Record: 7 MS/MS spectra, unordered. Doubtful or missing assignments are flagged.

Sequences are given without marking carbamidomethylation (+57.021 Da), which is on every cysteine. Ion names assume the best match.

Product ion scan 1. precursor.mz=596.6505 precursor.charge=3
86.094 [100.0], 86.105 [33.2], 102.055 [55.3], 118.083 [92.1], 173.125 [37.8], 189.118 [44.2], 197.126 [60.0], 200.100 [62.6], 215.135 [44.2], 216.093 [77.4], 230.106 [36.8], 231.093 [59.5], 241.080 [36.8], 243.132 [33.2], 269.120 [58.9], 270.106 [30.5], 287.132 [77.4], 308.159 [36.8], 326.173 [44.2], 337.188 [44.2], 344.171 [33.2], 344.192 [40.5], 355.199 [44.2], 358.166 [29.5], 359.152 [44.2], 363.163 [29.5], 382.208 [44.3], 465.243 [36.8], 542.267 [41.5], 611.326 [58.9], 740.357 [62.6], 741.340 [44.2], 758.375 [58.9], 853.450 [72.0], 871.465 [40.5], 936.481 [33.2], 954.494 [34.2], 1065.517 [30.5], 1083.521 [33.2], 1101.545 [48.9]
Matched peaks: 200.100 b2, 287.132 b3, 758.375 b7, 871.465 b8, 1101.545 b10, 269.120 b3-H2O, 270.106 b3-NH3, 382.208 b4-H2O, 611.326 b6-H2O, 740.357 b7-H2O, 741.340 b7-NH3, 853.450 b8-H2O, 954.494 b9-H2O, 1083.521 b10-H2O, 243.132 internal-EL, 86.094 imm. L/I, 102.055 imm. E
Top candidate: QASITQELTEIVSGAAAV, 0.90

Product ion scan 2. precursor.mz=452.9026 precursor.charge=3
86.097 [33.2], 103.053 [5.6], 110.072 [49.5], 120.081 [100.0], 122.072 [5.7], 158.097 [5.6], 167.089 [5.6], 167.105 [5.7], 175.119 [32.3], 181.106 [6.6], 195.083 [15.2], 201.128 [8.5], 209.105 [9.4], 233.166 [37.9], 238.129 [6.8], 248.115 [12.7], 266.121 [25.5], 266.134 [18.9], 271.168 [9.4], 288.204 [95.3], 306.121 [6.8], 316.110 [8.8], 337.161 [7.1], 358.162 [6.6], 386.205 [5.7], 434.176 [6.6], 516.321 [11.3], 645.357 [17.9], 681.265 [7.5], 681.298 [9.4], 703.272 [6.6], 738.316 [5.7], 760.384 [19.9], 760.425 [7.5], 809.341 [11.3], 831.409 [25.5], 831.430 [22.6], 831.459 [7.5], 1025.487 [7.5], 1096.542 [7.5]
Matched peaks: 175.119 y1, 288.204 y2, 516.321 y4, 645.357 y5, 760.384 y6, 831.430 y7, 1096.542 y10, 386.205 y3-NH3, 233.166 a2, 209.105 internal-HA, 337.161 internal-AGHA, 358.162 internal-DEL, 86.097 imm. L/I, 110.072 imm. H, 120.081 imm. F
Top candidate: FLAGHADELDLR, 0.99

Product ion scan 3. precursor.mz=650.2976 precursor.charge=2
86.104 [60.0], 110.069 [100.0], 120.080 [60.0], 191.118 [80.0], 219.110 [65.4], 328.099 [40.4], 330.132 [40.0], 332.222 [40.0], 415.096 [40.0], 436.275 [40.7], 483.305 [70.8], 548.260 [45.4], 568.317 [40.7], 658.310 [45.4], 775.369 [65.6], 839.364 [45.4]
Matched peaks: 548.260 y5, 219.110 b2, 839.364 b8, 191.118 a2, 120.080 imm. F
Top candidate: AFLESM[Oxidation]GSDQAK, 0.90

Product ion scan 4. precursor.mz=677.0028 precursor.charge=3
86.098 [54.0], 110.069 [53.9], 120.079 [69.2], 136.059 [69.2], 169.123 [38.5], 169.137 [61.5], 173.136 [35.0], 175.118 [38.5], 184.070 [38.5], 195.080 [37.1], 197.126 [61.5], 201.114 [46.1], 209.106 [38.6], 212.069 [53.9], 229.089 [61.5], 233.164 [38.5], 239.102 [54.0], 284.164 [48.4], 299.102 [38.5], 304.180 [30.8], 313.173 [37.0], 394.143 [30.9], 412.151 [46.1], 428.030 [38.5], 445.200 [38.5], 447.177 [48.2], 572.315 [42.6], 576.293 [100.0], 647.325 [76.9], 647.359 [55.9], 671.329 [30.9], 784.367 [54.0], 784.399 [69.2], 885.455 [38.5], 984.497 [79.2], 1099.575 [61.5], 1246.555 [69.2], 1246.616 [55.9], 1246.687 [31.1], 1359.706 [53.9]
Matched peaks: 175.118 y1, 576.293 y4, 647.325 y5, 784.399 y6, 984.497 y8, 1246.616 y10, 1359.706 y11, 445.200 y3-H2O, 671.329 precursor-NH3+++, 86.098 imm. L/I, 110.069 imm. H, 120.079 imm. F
Top candidate: ASNNSPVIFDVTHALQCR, 0.90

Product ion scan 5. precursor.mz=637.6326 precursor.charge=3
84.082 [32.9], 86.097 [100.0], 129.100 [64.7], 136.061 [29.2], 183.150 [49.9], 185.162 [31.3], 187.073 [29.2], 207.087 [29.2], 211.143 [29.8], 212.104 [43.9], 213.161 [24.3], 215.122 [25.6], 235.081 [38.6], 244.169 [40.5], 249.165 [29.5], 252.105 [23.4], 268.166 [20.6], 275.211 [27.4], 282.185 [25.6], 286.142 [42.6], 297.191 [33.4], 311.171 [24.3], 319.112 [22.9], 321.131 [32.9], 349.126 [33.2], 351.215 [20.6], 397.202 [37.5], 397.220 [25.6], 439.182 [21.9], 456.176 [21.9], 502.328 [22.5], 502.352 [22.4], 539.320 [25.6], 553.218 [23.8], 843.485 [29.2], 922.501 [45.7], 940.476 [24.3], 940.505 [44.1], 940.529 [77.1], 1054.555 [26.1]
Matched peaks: 244.169 y2, 84.082 imm. K-NH3, 86.097 imm. L/I
Top candidate: YLQDYGM[Oxidation]GPETPLGEPK, 0.60

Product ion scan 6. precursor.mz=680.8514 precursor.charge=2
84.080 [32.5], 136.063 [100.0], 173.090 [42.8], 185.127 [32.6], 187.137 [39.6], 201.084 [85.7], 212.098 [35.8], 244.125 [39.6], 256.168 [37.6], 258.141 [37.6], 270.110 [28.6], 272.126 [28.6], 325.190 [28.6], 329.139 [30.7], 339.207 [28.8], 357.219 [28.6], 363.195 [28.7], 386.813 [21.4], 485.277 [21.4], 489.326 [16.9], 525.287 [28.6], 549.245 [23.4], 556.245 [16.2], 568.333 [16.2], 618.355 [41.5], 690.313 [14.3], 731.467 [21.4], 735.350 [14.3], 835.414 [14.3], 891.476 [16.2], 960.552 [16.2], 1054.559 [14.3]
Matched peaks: 618.355 y6, 960.552 y9, 201.084 b2, 272.126 b3, 258.141 y2-H2O, 357.219 y7-H2O++, 173.090 a2, 244.125 a3, 84.080 imm. K-NH3
Top candidate: AEAEQTLAALSEK, 0.90

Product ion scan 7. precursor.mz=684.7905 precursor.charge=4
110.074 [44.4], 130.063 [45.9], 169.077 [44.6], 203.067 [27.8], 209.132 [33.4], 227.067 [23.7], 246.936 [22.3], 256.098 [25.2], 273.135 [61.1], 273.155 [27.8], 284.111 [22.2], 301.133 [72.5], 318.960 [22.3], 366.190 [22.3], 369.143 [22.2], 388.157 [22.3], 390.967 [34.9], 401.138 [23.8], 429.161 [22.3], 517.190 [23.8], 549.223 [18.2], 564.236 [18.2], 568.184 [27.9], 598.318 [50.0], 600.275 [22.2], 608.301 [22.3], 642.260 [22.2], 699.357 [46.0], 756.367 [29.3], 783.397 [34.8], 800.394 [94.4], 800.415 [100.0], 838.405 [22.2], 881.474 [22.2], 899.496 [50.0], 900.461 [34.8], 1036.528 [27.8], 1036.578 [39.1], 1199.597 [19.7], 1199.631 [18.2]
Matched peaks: 699.357 y6, 800.394 y7, 1036.528 y9, 1199.597 y10, 301.133 b2, 388.157 b3, 366.190 y3-NH3, 881.474 y8-H2O, 273.135 a2, 429.161 internal-DSPE, 110.074 imm. H
Top candidate: NWSETSDSPEDSSDYHVTTSQHAR, 0.90

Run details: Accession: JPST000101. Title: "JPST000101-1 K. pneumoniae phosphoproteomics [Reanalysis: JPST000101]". The biological source of the sample is Klebsiella pneumoniae. The sample: extract: phosphopeptide enrichment. Protease for the digest: trypsin. Analysis was carried out on TripleTOF 5600.